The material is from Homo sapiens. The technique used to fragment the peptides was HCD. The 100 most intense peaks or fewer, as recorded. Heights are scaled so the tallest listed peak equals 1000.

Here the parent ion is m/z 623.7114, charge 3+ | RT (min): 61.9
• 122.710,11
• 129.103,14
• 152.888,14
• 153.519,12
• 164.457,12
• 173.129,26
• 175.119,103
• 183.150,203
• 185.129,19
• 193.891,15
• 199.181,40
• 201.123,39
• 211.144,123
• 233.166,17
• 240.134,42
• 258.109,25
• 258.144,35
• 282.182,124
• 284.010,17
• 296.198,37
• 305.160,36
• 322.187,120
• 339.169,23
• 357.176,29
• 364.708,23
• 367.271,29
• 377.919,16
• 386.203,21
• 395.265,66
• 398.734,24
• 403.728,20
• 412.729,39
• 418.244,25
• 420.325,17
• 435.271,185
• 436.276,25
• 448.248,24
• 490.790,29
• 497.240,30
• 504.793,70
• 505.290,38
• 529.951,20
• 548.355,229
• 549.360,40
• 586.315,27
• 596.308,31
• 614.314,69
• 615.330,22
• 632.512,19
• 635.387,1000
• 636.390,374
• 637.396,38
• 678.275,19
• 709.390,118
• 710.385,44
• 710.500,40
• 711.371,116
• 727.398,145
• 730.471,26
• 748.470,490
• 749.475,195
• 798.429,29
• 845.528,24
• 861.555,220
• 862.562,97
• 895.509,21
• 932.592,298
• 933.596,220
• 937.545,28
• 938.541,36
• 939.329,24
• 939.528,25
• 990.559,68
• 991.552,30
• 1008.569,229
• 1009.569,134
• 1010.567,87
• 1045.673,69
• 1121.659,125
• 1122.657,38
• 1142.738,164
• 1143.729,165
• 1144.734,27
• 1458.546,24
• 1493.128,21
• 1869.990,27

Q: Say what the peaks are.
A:
y1	175.119
y2	322.187
y3	435.271
y4	548.355
y5	635.387
y6	748.470
y7	861.555
y8	932.592
y9	1045.673
y10	1142.738
b2	258.144
b5	614.314
b6	727.398
b7++	412.729
b9	1008.569
b9++	504.793
b10	1121.659
y2-NH3	305.160
y3-NH3	418.244
b2-H2O	240.134
b4-H2O	497.240
b5-H2O	596.308
b6-H2O	709.390
b7-H2O++	403.728
b9-H2O	990.559
a5	586.315
internal-LS-CO	173.129
internal-IP-CO	183.150
internal-IA	185.129
internal-LS	201.123
internal-IP	211.144
internal-EQ	258.109
internal-PIA	282.182
internal-EQV-H2O	339.169
internal-EQV	357.176
internal-KEQ	386.203
internal-IPIA	395.265
y3 13C	436.276
b9++ 13C	505.290
y4 13C	549.360
y5 13C	636.390
y5 13C2	637.396
y6 13C	749.475
y7 13C	862.562
y8 13C	933.596
b9 13C	1009.569
b9 13C2	1010.567
b10 13C	1122.657

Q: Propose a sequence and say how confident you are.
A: EKEQVIPIALLSLLFR
Confidence in the match: 0.99